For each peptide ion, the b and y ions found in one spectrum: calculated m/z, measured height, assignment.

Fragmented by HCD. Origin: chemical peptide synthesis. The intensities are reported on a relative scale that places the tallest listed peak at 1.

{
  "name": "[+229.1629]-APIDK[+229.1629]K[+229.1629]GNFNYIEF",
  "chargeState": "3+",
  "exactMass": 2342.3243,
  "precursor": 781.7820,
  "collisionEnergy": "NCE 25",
  "mzs": [166.086,295.129,301.207,626.371,670.947,756.479,830.013,859.488,887.035,917.001,968.567,1022.069,1025.109,1089.630],
  "intensities": [0.13,0.13,0.53,0.80,0.13,0.13,0.13,1.00,0.13,0.07,0.40,0.60,0.47,0.20],
  "assignment": ["y1+","y2+","b1+","b4+","b6++","b8++","b9++","y10++","b10++","y11++","b11++","y13++","b12++","b13++"]
}

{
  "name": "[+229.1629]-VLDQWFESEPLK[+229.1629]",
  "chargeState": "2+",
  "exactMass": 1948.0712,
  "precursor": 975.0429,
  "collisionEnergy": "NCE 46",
  "mzs": [329.239,376.276,442.323,489.360,557.350,586.413,685.408,715.455,802.487,871.488,931.530,1018.556,1147.599],
  "intensities": [0.73,0.48,0.24,0.09,1.00,0.34,0.31,0.02,0.02,0.07,0.01,0.03,0.02],
  "assignment": ["b1+","y1+","b2+","y2+","b3+","y3+","b4+","y4+","y5+","b5+","y6+","b6+","b7+"]
}

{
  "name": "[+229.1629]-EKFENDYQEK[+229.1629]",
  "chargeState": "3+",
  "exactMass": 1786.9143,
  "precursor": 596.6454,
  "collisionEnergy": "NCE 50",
  "mzs": [244.158,376.276,487.308,505.318,633.377,634.376,763.419,796.440,877.462,992.489],
  "intensities": [0.02,0.78,1.00,0.47,0.19,0.21,0.08,0.04,0.03,0.05],
  "assignment": ["b2++","y1+","b2+","y2+","y3+","b3+","b4+","y4+","b5+","b6+"]
}